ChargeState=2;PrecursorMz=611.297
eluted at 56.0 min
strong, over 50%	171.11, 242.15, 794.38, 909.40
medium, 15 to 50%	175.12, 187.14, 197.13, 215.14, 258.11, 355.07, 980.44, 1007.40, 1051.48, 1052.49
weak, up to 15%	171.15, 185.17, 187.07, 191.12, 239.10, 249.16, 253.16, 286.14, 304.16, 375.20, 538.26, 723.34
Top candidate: GLAADAANYAER, probability 0.99
Mods: none
Theoretical neutral mass: 1220.5786 Da
Explained intensity: 69%
Backbone bonds with an ion: 9 of 11
Explained peaks: 175.12 -> y(1), 304.16 -> y(2), 375.20 -> y(3), 538.26 -> y(4), 723.34 -> y(6), 794.38 -> y(7), 909.40 -> y(8), 980.44 -> y(9), 1051.48 -> y(10), 171.11 -> b(2), 242.15 -> b(3), 187.07 -> AD internal, 258.11 -> AAD internal

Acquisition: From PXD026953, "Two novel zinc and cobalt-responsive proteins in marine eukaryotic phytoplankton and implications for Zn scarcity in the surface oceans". Experimental condition: organism: Thalassiosira pseudonana; strain: CCMP1335; material: whole cells; treatment: cobalt added (no zinc); time: log phase; medium: EDTA-buffered trace metal seawater medium. Cleaved with trypsin. MS used: Q Exactive.